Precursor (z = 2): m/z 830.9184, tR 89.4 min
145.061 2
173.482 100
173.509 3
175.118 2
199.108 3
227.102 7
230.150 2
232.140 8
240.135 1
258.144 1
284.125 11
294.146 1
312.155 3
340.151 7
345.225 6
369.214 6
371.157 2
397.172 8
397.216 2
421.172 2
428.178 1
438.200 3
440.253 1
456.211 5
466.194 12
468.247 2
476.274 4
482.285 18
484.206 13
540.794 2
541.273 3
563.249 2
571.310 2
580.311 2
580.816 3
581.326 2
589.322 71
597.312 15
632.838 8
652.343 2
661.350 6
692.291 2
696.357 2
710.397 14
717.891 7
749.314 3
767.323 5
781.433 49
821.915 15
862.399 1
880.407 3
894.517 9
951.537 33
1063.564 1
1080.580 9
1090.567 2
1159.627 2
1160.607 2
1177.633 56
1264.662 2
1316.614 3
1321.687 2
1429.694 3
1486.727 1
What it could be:
1) [-17.0265]-QDLGSPEGIALDHLGR, very strong
Formula: C71H113N21O25; Monoisotopic mass: 1659.8216 Da; Mass error: +0.4 ppm; Bonds covered: 14 of 15; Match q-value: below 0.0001; Measured neutral mass: 1659.822 Da; Order not fixed by the main ion series: Q1-D2
Annotated peaks:
145.061 2 int. GS
173.482 100 ?
173.509 3 ?
175.118 2 y1
199.108 3 int. PE-28
227.102 7 int. PE
230.150 2 ?
232.140 8 y2
240.135 1 int. LGS-18
258.144 1 int. LGS
284.125 11 int. PEG
294.146 1 ?
312.155 3 a3
340.151 7 b3
345.225 6 y3
369.214 6 ?
371.157 2 int. GSPE
397.172 8 b4
397.216 2 ?
421.172 2 ?
428.178 1 ?
438.200 3 ?
440.253 1 ?
456.211 5 a5
466.194 12 b5-18
468.247 2 int. PEGIA
476.274 4 y9^2
482.285 18 y4
484.206 13 b5
540.794 2 y10^2
541.273 3 ?
563.249 2 b6-18
571.310 2 ?
580.311 2 y11-18^2
580.816 3 y11-18^2+i
581.326 2 int. PEGIAL
589.322 71 y11^2
597.312 15 y5
632.838 8 y12^2
652.343 2 y13-18^2
661.350 6 y13^2
692.291 2 b7-18
696.357 2 ?
710.397 14 y6
717.891 7 y14^2
749.314 3 b8-18
767.323 5 b8
781.433 49 y7
821.915 15 p-18^2
862.399 1 b9-18
880.407 3 b9
894.517 9 y8
951.537 33 y9
1063.564 1 y10-17
1080.580 9 y10
1090.567 2 ?
1159.627 2 y11-18
1160.607 2 y11-17
1177.633 56 y11
1264.662 2 y12
1316.614 3 b13
1321.687 2 y13
1429.694 3 b14
1486.727 1 b15

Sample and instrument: The sample under study is from Sus scrofa. Sample conditions: material: vocal fold; treatment: decellularized. Enzyme used for proteolysis: trypsin. Data acquired on Orbitrap Fusion.